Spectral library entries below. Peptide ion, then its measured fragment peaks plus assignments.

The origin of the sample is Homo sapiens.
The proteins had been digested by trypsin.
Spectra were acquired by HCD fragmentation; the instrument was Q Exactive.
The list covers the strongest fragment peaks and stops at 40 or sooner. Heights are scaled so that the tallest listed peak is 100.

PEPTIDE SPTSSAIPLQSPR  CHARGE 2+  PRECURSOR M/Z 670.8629
101.07;14 "Q immonium"
115.09;7
120.08;24
131.12;20
136.08;22
157.10;18 "a2"
171.11;7
173.13;10
185.09;19 "b2"
197.13;8
199.18;11
211.15;7
212.10;10
230.11;51
242.11;8
242.15;24
257.20;34
316.13;14
337.15;10
359.20;7 "y3"
373.15;9
442.18;9
469.23;10
487.19;15
513.23;15 "b6-H2O"
531.24;10 "b6"
600.27;17
626.30;7
679.36;22
697.40;100 "y6"
743.37;33
783.39;9
788.16;7
810.48;17 "y7"
881.51;17 "y8"
968.23;8
968.54;25 "y9"
1055.60;27 "y10"
1099.64;11
1156.62;12 "y11"
Match probability: 0.99

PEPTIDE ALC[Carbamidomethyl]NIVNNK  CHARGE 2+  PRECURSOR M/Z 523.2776
103.47;14
129.07;14
129.10;24 "y1-H2O"
133.04;67 "C(cam) immonium"
136.08;22
147.11;18 "y1"
154.44;14
157.13;100 "a2"
167.06;24
174.09;20
184.07;22
202.08;22
225.06;20
240.70;15
257.92;15
261.16;21 "y2"
262.40;15
275.08;28
299.06;16
301.06;16
303.06;14
345.16;17 "b3"
359.03;17
375.20;65 "y3"
388.17;27 "int(LC[Carbamidomethyl]N)"
467.84;15
474.27;60 "y4"
485.79;16
490.06;16
587.35;26 "y5"
701.38;16 "y6"
702.40;23
746.37;62
819.34;29
845.42;22
861.42;46 "y7"
932.43;22
Match probability: 0.99